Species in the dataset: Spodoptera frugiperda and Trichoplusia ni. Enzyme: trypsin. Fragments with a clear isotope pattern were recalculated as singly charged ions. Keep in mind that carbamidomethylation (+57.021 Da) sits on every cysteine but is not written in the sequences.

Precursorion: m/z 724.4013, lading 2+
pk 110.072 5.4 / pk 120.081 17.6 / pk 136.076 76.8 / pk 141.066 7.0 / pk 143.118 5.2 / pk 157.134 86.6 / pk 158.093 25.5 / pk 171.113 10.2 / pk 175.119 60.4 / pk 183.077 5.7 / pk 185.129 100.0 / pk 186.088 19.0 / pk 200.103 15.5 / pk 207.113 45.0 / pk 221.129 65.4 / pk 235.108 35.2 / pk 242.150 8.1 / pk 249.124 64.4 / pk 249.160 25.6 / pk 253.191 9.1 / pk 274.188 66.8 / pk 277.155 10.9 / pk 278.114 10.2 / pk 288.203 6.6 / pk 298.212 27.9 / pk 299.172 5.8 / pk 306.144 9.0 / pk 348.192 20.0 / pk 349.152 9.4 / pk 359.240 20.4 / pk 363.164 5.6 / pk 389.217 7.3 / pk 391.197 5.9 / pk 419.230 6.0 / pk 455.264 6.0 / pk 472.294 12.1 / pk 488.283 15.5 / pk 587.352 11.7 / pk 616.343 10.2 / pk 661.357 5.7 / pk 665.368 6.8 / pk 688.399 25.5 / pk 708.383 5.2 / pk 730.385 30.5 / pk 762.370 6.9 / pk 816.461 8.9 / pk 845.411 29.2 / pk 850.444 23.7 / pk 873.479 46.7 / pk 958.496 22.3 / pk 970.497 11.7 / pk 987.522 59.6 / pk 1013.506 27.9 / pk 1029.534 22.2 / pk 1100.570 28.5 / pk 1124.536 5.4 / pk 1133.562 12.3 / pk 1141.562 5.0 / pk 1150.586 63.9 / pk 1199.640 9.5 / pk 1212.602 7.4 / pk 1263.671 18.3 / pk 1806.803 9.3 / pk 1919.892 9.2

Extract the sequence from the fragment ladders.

Given a precursor m/z of 724.4013 and a charge of 2+, the neutral mass equals 1446.788 Da.

y series, reading in from the C-terminus, initial value water plus a proton (19.018):
y1 175.119: +156.101 = R
y2 288.203: +113.084 = L/I
y3 359.240: +71.037 = A
y4 488.283: +129.043 = E
y5 587.352: +99.069 = V
y6 688.399: +101.047 = T
y7 816.461: +128.062 = Q
y8 873.479: +57.018 = G
y9 987.522: +114.043 = N
y10 1150.586: +163.064 = Y
y11 1263.671: +113.085 = L/I
Delta mass, final y ion to intact peptide (MH+): 184.12 = a gap, perhaps A + L/I

Series: b; read from: N-terminus; start: a proton (1.007):
b2 185.129: +184.122 = a gap, perhaps A + L/I
b3 298.212: +113.083 = L/I

The steps fix (184.122 Da)LYNGQTVEALR, where a mass stands for residues that they leave open. L = Leu or Ile.

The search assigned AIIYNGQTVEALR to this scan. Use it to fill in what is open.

Gap 184.122 -> AI (184.121)
The whole peptide comes to 1446.783 Da, against 1446.788 measured.

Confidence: 0.99
Fragment assignments:
immonium Y 136.076
a2 157.134
y1-NH3 158.093
y1 175.119
b2 185.129
internal GQ 186.088
internal IY-CO 249.160
internal IY 277.155
internal YN 278.114
y2 288.203
b3 298.212
y3 359.240
internal IYN 391.197
y4 488.283
y5 587.352
y6 688.399
y7 816.461
y8 873.479
y9-NH3 970.497
y9 987.522
y10-NH3 1133.562
y10 1150.586
y11 1263.671